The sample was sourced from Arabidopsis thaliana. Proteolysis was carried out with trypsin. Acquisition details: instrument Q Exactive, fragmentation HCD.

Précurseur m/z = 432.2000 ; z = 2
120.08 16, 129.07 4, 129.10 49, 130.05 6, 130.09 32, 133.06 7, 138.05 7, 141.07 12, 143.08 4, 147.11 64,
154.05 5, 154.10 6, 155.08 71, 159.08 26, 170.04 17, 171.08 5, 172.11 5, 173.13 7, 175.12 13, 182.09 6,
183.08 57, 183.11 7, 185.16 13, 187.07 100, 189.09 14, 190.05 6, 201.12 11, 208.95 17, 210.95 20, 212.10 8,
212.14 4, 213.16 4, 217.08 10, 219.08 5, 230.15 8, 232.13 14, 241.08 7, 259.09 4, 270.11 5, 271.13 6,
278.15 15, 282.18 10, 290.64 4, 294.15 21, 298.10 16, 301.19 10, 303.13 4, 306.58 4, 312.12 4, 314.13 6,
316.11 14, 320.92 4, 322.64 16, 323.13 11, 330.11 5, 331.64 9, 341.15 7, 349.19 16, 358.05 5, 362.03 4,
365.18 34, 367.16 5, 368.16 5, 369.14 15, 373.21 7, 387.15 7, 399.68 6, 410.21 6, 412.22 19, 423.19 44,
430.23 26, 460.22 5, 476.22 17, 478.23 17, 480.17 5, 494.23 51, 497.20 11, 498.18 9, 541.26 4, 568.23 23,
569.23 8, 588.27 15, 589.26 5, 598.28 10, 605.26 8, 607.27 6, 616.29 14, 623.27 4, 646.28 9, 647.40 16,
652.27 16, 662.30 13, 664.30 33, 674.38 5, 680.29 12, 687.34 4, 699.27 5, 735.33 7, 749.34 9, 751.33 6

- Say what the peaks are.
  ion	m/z
y1	147.11
y2	278.15
y3	349.19
y4	478.23
y5	607.27
y6	664.30
y7	735.33
y1-H2O	129.10
y1-NH3	130.09
y4-H2O	460.22
y5-H2O	589.26
y6-H2O	646.28
b2-H2O	182.09
b2-NH3	183.08
b4-H2O	368.16
b4-NH3	369.14
b5-H2O	497.20
b5-NH3	498.18
b6-H2O	568.23
b7-H2O	699.27
a2	172.11
precursor-H2O²⁺	423.19
int. GEE-H2O	298.10
int. GEE	316.11
int. AGEE	387.15

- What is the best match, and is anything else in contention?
  QAGEEAMK (99%)

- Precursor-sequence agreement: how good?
  The expected m/z is 432.2000, making the error 0.0 ppm.